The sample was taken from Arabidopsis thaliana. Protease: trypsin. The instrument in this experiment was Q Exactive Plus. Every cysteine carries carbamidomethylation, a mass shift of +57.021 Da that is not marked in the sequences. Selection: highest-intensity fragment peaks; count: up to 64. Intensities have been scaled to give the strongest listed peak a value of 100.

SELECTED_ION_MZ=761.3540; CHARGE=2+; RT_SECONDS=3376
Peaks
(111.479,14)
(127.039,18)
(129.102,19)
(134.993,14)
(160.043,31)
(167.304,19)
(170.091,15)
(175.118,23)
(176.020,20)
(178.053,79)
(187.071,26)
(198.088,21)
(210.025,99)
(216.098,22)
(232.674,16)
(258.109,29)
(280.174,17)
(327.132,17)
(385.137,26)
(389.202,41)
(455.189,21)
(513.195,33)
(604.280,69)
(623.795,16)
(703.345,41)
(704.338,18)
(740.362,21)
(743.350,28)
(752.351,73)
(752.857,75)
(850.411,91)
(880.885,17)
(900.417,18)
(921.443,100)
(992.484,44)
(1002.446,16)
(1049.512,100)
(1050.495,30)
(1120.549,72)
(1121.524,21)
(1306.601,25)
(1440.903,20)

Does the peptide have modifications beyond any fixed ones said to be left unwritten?
Negative.

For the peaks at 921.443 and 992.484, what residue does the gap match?
The residue matching the gap of 71.041 is alanine (A), residue mass 71.037.

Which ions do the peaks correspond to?
175.118 = y1+, 187.071 = int. GE, 198.088 = b2-H2O+, 216.098 = b2+, 258.109 = int. GEA, 385.137 = b4-NH3+, 455.189 = b5-H2O+, 513.195 = b6-NH3+, 604.280 = y6+, 703.345 = y7+, 752.351 = prec-H2O++, 752.857 = prec-H2O++ 13C, 850.411 = y8+, 900.417 = b10-H2O+, 921.443 = y9+, 992.484 = y10+, 1049.512 = y11+, 1120.549 = y12+, 1306.601 = y14+

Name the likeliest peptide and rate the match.
QSGEAGAAFVNSGGNR
Estimated probability: 99%

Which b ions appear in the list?
b2.

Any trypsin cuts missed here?
No missed sites.

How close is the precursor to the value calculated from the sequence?
The m/z calculates to 761.3557, so the error is -2.2 ppm.

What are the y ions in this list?
y1, y6, y7, y8, y9, y10, y11, y12 and y14.